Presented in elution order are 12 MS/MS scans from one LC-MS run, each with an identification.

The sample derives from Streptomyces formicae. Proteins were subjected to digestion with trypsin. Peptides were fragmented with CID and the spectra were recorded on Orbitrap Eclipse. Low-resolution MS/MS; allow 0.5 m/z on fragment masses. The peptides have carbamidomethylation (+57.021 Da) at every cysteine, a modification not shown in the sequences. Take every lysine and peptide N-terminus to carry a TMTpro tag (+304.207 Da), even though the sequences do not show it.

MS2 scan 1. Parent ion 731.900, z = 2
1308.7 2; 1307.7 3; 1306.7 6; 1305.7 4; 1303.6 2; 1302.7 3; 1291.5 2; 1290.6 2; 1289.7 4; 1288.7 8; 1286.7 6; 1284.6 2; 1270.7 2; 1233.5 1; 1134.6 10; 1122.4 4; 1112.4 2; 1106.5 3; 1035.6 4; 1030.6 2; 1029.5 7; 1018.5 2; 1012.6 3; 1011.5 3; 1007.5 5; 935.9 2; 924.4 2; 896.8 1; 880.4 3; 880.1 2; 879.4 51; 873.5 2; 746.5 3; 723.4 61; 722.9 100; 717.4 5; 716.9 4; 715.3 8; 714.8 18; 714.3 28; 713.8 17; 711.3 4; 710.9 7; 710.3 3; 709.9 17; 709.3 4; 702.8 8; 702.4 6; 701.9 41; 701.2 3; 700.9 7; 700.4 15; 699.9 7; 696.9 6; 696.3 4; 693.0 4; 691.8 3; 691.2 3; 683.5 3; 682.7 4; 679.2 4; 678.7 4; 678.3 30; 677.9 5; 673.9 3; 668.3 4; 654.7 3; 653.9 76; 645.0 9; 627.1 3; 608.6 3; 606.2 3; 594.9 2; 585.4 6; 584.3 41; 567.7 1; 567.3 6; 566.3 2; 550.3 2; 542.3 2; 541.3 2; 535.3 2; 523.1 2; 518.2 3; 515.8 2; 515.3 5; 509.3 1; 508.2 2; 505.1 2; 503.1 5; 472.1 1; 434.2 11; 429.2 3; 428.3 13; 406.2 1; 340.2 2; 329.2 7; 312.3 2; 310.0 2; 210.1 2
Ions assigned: 722.9: precursor-H2O^2 | 879.4: b6 | 584.3: y5 | 428.3: y4 | 434.2: b1 | 1134.6: b8 | 645.0: b10^2 | 1288.7: b10 | 1029.5: y10 | 329.2: y3 | 585.4: y5 isotope | 567.3: y5-NH3 | 515.3: y10^2 | 1035.6: b7 | 1289.7: b10 isotope | 1012.6: y10-NH3 | 1011.5: y10-H2O | 1030.6: y10 isotope
Peptide: EATSADRVPGR
ID confidence: secure
Lower-ranked matches: none
Share of listed intensity explained: 35%
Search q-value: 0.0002

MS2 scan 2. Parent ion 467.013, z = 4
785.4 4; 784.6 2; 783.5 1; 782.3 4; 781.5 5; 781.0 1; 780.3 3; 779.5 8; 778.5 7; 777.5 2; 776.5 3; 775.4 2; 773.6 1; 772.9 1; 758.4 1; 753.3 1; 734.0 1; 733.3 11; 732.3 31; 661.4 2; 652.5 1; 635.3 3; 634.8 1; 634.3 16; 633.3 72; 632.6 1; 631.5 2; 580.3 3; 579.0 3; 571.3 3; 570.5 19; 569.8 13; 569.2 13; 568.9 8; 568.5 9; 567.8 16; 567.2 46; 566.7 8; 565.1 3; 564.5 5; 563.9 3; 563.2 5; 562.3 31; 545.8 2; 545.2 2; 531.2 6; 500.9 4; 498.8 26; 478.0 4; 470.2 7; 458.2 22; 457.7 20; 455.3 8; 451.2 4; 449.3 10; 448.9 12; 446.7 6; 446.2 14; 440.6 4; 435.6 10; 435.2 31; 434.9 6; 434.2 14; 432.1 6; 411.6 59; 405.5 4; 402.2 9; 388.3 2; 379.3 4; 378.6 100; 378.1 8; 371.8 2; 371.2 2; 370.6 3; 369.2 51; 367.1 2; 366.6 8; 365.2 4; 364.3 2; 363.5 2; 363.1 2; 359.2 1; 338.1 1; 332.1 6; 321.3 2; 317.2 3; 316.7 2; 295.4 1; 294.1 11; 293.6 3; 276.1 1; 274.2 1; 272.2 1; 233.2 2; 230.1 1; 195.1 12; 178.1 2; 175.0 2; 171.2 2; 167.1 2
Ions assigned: 378.6: b5^3 | 633.3: y5 | 411.6: b6^3 | 567.2: b5^2 | 732.3: y6 | 435.2: y7^2 | 562.3: y4 | 498.8: b4^2 | 634.3: y5 isotope | 434.2: y3 | 733.3: y6 isotope | 563.2: y4 isotope | 175.0: y1
Peptide: SKDGHVAQCVR
ID confidence: secure
Lower-ranked matches: none
Share of listed intensity explained: 49%
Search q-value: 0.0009

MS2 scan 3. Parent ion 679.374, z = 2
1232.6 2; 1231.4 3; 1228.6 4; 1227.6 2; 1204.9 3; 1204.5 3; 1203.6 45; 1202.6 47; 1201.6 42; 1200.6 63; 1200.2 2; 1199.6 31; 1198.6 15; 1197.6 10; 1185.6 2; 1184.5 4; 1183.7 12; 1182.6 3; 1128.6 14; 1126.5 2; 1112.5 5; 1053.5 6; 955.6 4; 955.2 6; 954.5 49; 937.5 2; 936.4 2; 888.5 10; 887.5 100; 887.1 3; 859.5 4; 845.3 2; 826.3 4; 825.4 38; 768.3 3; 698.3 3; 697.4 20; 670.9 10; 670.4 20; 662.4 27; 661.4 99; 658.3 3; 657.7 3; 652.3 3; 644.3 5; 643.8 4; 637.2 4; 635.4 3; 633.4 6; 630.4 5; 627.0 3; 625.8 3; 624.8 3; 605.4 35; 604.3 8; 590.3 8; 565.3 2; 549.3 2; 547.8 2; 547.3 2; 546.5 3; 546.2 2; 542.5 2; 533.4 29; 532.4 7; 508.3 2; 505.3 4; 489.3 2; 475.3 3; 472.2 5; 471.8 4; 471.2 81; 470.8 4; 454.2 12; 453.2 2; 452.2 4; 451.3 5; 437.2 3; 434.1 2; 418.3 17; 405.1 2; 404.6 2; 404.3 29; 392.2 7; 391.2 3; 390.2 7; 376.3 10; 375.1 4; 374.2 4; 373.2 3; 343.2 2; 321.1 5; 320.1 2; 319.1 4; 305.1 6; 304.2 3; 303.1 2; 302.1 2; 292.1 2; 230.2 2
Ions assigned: 887.5: b6 | 661.4: b4 | 471.2: y4 | 954.5: y9 | 825.4: y8 | 533.4: b2 | 404.3: b1 | 662.4: b4 isotope | 697.4: y6 | 670.4: precursor-H2O^2 | 1183.7: b9 | 454.2: y4-NH3 | 376.3: a1 | 888.5: b6 isotope | 590.3: b3 | 633.4: a4 | 1112.5: b8 | 859.5: a6 | 826.3: y8 isotope | 505.3: a2 | 374.2: y3 | 698.3: y6 isotope | 768.3: y7 | 936.4: y9-H2O
Peptide: VEGAPEPQAR
ID confidence: secure
Lower-ranked matches: none
Share of listed intensity explained: 52%
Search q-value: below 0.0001

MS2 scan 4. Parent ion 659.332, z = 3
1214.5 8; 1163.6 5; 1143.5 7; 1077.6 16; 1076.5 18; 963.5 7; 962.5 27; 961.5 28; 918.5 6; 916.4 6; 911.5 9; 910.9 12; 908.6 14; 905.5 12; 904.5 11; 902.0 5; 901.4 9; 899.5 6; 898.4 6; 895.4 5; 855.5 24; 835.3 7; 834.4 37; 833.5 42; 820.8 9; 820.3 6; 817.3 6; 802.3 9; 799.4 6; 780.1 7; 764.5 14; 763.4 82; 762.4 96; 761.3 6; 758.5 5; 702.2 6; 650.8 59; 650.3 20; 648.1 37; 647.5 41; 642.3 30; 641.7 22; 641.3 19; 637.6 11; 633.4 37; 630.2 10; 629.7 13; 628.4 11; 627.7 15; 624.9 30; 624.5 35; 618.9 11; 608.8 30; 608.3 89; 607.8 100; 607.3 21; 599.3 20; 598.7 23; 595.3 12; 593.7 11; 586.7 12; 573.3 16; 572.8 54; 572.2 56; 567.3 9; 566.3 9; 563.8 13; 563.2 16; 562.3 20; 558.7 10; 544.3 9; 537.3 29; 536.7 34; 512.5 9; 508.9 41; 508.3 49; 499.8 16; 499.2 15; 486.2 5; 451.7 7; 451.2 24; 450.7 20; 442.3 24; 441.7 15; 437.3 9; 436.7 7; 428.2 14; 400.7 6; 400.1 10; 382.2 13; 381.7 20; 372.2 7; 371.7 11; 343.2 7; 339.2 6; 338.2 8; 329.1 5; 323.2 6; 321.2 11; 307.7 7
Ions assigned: 607.8: b11^2 | 762.4: y6 | 572.2: b10^2 | 508.3: b8^2 | 833.5: y7 | 647.5: b12-H2O^2 | 536.7: b9^2 | 961.5: y9 | 442.3: b1 | 450.7: b7^2 | 1076.5: y10 | 904.5: y8 | 371.7: b5^2 | 321.2: y2-NH3 | 566.3: y4 | 437.3: y3 | 901.4: b16^2 | 338.2: y2 | 1214.5: b11 | 1143.5: b10 | 343.2: b4^2 | 307.7: b3^2 | 799.4: b6
Peptide: HDGAGGTDGAAPVEVYR
ID confidence: secure
Lower-ranked matches: none
Share of listed intensity explained: 31%
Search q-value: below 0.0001

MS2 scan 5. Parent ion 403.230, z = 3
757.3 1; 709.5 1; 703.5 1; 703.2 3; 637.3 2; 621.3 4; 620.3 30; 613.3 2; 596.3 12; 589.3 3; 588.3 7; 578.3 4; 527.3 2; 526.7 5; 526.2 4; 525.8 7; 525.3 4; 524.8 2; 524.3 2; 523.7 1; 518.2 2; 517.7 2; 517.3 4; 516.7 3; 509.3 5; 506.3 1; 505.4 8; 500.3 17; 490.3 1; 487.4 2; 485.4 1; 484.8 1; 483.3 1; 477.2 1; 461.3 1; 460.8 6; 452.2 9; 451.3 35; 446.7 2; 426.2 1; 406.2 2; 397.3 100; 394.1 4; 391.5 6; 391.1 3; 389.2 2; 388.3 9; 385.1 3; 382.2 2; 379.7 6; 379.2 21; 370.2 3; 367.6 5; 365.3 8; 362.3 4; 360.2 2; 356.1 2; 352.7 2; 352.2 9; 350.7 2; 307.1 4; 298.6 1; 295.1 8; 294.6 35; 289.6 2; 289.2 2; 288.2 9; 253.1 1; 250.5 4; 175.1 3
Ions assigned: 397.3: precursor-H2O^3 | 294.6: y4^2 | 451.3: y3 | 620.3: b3 | 379.2: b4^2 | 288.2: y2 | 352.2: y5^2 | 452.2: y3 isotope | 505.4: b2 | 588.3: y4 | 460.8: b5^2 | 621.3: b3 isotope | 517.3: b6^2 | 175.1: y1 | 589.3: y4 isotope | 506.3: b2 isotope
Peptide: TVDHYLR
ID confidence: secure
Lower-ranked matches: none
Share of listed intensity explained: 61%
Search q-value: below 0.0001

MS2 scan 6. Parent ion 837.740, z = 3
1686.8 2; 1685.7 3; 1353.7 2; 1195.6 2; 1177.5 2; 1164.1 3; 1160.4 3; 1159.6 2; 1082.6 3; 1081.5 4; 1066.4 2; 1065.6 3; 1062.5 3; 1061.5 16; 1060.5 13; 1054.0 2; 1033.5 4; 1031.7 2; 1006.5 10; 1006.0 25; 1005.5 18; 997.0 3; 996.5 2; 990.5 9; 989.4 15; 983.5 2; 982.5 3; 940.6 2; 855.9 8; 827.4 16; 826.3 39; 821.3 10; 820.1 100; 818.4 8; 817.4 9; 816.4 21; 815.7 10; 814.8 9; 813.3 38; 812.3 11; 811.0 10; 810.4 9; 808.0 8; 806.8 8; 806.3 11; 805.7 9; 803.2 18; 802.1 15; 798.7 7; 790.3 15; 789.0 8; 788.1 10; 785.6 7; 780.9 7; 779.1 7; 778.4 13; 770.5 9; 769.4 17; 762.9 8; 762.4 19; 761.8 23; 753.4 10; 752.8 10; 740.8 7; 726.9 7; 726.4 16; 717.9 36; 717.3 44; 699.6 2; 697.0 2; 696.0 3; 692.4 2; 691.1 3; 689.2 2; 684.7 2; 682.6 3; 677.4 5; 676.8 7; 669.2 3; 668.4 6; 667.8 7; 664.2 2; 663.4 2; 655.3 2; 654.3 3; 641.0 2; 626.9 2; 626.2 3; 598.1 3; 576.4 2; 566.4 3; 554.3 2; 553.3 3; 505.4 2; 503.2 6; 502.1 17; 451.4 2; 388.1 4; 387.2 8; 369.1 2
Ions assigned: 717.3: b11-H2O^2 | 826.3: y8 | 1006.0: b17^2 | 761.8: b12^2 | 769.4: y7 | 502.1: y4 | 827.4: y8 isotope | 726.4: b11^2 | 989.4: y9 | 1060.5: y10 | 788.1: y15^2 | 752.8: b12-H2O^2 | 770.5: y7 isotope | 990.5: y9 isotope | 387.2: y3 | 676.8: b10^2 | 667.8: b10-H2O^2 | 503.2: y4 isotope | 1065.6: b7 | 1685.7: b13 | 654.3: y6-H2O | 505.4: b2 | 996.5: b17-H2O^2 | 1686.8: b13 isotope | 1066.4: b7 isotope | 1159.6: y11
Peptide: TVTDESQEGTVAYGPGIDPDR
ID confidence: probable
Lower-ranked matches: none
Share of listed intensity explained: 34%
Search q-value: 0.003

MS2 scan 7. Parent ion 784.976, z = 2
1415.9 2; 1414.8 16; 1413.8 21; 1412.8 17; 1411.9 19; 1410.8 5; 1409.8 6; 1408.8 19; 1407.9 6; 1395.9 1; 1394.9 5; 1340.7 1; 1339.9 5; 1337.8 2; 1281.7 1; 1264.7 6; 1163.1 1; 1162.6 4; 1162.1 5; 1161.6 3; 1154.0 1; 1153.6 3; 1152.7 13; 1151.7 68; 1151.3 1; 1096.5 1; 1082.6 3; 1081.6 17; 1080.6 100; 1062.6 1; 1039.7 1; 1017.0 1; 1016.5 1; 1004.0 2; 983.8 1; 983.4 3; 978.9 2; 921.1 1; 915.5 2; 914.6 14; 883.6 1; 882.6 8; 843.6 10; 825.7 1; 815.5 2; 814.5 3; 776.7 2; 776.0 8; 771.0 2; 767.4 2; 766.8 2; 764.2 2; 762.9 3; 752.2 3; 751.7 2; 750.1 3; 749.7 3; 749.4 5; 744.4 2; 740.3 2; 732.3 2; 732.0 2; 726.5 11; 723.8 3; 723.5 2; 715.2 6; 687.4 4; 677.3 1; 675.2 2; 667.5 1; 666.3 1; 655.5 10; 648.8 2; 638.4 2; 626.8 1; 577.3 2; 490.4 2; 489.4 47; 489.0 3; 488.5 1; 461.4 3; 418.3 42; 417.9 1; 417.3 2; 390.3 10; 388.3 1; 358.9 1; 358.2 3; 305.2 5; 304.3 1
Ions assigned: 1080.6: y12 | 1151.7: y13 | 489.4: b2 | 418.3: b1 | 1081.6: y12 isotope | 914.6: b7 | 1152.7: y13 isotope | 726.5: y8 or b5-H2O | 655.5: y7 | 390.3: a1 | 843.6: b6 | 882.6: y10 | 776.0: precursor-H2O^2 | 1264.7: b12-NH3 | 1394.9: b13 | 687.4: b4 | 461.4: a2 | 744.4: b5 | 490.4: b2 isotope | 915.5: b7 isotope | 883.6: y10 isotope | 1395.9: b13 isotope
Peptide: LAPTGVAPAAGALR
ID confidence: secure
Lower-ranked matches: none
Share of listed intensity explained: 62%
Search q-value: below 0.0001

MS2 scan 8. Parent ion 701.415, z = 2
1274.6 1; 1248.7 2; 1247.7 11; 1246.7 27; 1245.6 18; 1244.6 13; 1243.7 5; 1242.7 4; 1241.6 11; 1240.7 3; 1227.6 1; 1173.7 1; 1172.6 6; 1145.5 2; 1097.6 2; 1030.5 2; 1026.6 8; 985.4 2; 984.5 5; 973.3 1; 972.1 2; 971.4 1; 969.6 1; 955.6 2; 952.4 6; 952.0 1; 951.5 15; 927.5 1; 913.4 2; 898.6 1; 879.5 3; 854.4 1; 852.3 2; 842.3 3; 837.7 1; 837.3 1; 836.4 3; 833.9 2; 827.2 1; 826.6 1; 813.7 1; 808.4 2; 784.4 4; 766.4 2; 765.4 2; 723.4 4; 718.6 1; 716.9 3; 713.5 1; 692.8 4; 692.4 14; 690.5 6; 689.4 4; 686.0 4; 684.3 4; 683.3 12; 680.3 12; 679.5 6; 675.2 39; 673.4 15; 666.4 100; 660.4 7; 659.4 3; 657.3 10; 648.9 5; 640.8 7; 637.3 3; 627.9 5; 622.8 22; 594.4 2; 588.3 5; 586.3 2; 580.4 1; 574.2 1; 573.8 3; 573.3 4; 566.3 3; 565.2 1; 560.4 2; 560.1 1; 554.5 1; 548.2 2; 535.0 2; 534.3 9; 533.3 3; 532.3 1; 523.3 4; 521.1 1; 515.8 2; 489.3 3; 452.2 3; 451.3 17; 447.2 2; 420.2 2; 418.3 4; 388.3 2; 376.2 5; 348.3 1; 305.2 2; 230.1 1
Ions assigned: 451.3: y1 | 951.5: b6 | 692.4: precursor-H2O^2 | 1026.6: y6 | 376.2: b1 | 689.4: b4 | 842.3: y4 | 836.4: b5 | 452.2: y1 isotope | 566.3: y2 | 560.4: b3 | 837.3: b5 isotope
Peptide: AAIEFDK
ID confidence: probable
Lower-ranked matches: none
Share of listed intensity explained: 14%
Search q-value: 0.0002

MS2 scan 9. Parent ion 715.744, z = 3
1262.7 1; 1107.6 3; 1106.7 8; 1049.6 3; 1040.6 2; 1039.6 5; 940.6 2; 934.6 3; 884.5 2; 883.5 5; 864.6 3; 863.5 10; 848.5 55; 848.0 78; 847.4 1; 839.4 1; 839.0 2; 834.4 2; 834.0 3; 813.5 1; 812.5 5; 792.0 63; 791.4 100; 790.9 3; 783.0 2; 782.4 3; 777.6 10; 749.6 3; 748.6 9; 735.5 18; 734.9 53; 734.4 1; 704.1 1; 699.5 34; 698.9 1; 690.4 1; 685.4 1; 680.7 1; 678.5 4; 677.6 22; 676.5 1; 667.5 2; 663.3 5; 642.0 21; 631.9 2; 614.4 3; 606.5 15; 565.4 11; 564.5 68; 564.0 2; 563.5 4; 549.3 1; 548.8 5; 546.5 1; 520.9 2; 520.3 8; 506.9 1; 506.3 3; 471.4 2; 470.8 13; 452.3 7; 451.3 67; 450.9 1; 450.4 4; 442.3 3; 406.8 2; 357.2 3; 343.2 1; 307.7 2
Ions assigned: 791.4: b14^2 | 848.0: b15^2 | 564.5: y2 | 451.3: y1 | 734.9: b13^2 | 699.5: b12^2 | 677.6: y3 | 642.0: b11^2 | 606.5: b10^2 | 470.8: b7^2 | 565.4: y2 isotope | 863.5: y5 | 748.6: y4 | 520.3: b8^2 | 1106.7: y8 | 452.3: y1 isotope | 812.5: b5 | 883.5: b6 | 548.8: b9^2 | 1039.6: b8 | 678.5: y3 isotope | 934.6: y6 | 782.4: b14-H2O^2 | 357.2: b4^2 | 864.6: y5 isotope | 442.3: b6^2 | 614.4: b3 | 1049.6: y7 | 749.6: y4 isotope | 1107.6: y8 isotope | 667.5: y11^2 | 471.4: a2 | 406.8: b5^2 | 1040.6: b8 isotope | 884.5: b6 isotope | 813.5: b5 isotope | 1262.7: y10
Peptide: GHDVVAGVGDADALIK
ID confidence: secure
Lower-ranked matches: none
Share of listed intensity explained: 75%
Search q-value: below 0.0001

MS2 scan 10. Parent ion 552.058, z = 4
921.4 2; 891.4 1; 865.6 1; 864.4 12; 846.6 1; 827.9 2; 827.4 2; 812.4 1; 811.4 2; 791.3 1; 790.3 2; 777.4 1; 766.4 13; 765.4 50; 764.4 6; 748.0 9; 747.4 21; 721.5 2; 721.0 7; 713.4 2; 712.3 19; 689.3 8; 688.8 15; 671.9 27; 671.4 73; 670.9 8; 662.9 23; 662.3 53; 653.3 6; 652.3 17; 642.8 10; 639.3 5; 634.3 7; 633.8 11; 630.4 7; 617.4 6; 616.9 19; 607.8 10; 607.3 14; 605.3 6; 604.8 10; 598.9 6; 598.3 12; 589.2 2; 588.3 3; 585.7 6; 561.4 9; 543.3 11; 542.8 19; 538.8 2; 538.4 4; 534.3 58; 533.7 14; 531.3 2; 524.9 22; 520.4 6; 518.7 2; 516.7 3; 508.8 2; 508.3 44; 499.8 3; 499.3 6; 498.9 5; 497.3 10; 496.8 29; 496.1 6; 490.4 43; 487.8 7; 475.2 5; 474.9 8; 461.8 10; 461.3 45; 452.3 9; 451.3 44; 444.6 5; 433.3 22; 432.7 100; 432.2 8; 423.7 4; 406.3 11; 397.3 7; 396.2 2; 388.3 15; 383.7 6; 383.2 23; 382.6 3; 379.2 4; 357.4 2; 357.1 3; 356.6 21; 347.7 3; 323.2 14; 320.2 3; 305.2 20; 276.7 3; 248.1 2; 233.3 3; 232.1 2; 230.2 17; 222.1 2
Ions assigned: 671.4: y10^2 | 765.4: b4 | 461.3: b6^2 | 451.3: y1 | 496.8: b7^2 | 747.4: b12^2 or b4-H2O | 356.6: y3^2 | 542.8: y7^2 | 712.3: y3 | 652.3: b3 | 607.3: y8^2 | 766.4: b4 isotope | 864.4: b5 | 406.3: y4^2 | 642.8: y9^2 | 604.8: b9^2 | 561.4: b8^2 | 721.0: y11^2 | 653.3: b3 isotope | 713.4: y3 isotope | 865.6: b5 isotope
Peptide: FAELVGAESSVVCTK
ID confidence: secure
Lower-ranked matches: none
Share of listed intensity explained: 34%
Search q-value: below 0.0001

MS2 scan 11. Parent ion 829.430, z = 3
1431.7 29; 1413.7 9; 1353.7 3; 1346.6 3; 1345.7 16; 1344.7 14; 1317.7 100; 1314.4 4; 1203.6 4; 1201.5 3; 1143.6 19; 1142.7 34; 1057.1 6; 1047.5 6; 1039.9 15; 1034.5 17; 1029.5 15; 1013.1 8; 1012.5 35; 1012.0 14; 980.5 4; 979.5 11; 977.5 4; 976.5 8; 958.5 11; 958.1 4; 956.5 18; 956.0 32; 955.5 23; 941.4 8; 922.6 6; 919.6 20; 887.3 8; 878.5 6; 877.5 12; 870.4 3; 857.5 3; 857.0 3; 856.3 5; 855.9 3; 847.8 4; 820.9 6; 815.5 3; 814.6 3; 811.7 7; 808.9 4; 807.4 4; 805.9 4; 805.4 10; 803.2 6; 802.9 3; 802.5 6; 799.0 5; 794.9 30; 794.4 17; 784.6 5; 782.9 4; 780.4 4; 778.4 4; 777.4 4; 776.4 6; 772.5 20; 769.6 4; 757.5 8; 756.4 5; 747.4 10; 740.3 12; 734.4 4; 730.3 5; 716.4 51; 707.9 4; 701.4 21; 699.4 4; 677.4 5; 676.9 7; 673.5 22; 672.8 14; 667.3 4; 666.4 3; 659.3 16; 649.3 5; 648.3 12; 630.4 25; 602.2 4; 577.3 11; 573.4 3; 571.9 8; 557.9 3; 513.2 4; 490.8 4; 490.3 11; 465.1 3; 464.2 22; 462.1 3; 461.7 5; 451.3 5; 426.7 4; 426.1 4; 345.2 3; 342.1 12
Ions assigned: 1012.5: b17^2 | 1142.7: b8 | 956.0: b16^2 | 630.4: y5-H2O | 464.2: y3 | 1143.6: b8 isotope | 794.4: b4 | 1029.5: y9-H2O | 672.8: y12^2 | 1344.7: y12 | 877.5: y7 | 648.3: y5 | 958.5: y8-H2O | 577.3: y4 | 979.5: b7 | 805.4: b13^2 | 976.5: y8 | 922.6: b6 | 878.5: y7 isotope | 1047.5: y9 | 649.3: y5 isotope | 782.9: y14^2 | 977.5: y8 isotope | 980.5: b7 isotope | 465.1: y3 isotope
Peptide: TQM(+15.99)LGAGYPLSAVTQALCER
ID confidence: secure
Lower-ranked matches: none
Share of listed intensity explained: 32%
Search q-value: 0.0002

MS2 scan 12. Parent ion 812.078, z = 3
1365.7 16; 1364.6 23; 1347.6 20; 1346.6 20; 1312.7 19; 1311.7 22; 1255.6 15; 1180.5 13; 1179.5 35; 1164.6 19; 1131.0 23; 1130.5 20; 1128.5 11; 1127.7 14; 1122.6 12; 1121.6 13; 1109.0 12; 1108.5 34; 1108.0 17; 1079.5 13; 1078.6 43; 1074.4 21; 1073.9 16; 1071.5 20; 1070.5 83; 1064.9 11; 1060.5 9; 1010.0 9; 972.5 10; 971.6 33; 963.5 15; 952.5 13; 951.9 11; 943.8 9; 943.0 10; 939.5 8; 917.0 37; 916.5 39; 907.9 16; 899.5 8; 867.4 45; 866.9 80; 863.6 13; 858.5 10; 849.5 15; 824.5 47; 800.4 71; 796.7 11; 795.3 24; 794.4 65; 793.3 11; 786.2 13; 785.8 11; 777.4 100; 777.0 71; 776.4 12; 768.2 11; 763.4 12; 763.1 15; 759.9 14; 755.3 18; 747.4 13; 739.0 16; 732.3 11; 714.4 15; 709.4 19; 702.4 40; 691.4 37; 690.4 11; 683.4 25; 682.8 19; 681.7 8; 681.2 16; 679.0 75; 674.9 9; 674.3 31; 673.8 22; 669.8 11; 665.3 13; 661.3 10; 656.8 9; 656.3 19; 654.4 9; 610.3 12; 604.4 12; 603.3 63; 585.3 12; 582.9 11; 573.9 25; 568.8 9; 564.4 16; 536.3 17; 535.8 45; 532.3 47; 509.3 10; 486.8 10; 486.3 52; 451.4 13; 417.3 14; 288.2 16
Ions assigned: 1070.5: b7 | 866.9: b13^2 | 679.0: b10^2 | 603.3: y5 | 824.5: b5 | 532.3: y4 | 1078.6: y9 | 702.4: y6 | 916.5: b14^2 | 691.4: b4-H2O | 1179.5: y10 | 971.6: b6 | 1364.6: y12 | 1130.5: b18^2 | 1071.5: b7 isotope | 709.4: b4 | 682.8: y12^2 | 288.2: y2 | 1365.7: y12 isotope | 1073.9: b17^2 | 1255.6: b9 | 963.5: y8 | 849.5: y7 | 417.3: y3 | 1127.7: b8 | 1180.5: y10 isotope | 1079.5: y9 isotope | 863.6: y15^2 | 604.4: y5 isotope | 610.3: b3 | 951.9: b15^2 | 793.3: b12^2 | 732.3: y13^2 | 1128.5: b8 isotope | 972.5: b6 isotope | 654.4: y11^2
Peptide: SFAVDFVGQTDNFVADELR
ID confidence: secure
Lower-ranked matches: none
Share of listed intensity explained: 43%
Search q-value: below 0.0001